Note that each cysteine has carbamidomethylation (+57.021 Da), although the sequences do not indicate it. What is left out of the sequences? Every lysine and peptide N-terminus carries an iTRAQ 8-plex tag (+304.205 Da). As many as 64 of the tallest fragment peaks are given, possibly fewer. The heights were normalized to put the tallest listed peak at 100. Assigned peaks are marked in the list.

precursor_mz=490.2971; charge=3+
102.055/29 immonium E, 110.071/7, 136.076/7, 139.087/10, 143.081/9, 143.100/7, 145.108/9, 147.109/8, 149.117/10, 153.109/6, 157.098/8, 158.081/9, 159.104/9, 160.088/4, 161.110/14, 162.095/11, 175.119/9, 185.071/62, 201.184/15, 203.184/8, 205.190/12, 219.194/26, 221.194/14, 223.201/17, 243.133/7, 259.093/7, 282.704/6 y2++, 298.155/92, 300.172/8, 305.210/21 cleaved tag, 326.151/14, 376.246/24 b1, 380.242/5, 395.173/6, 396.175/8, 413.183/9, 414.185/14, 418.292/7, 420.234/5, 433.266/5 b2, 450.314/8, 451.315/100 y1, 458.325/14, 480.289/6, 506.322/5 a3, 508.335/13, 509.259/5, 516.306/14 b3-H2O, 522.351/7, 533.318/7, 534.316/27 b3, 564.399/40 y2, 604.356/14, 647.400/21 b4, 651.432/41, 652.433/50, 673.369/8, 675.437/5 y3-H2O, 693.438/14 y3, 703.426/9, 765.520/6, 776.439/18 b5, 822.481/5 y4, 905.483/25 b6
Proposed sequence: AGTLEELK - almost certain
Molecular formula: C51[13C]14H113N15[15N]2O20; Calculated mass: 1467.8758 Da; Precursor mass error: -4.3 ppm; Explained intensity: 35%; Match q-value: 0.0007; Residues the ladder does not order: none

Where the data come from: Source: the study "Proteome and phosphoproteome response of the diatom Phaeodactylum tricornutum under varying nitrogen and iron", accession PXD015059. The sample analysed here came from Phaeodactylum tricornutum. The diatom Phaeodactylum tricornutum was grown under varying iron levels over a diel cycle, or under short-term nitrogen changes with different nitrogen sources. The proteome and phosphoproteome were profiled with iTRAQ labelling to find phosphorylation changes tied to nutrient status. Recorded for this sample: material: cells. For digestion, trypsin was used. The mass spectrometer used for acquisition was LTQ Orbitrap Velos.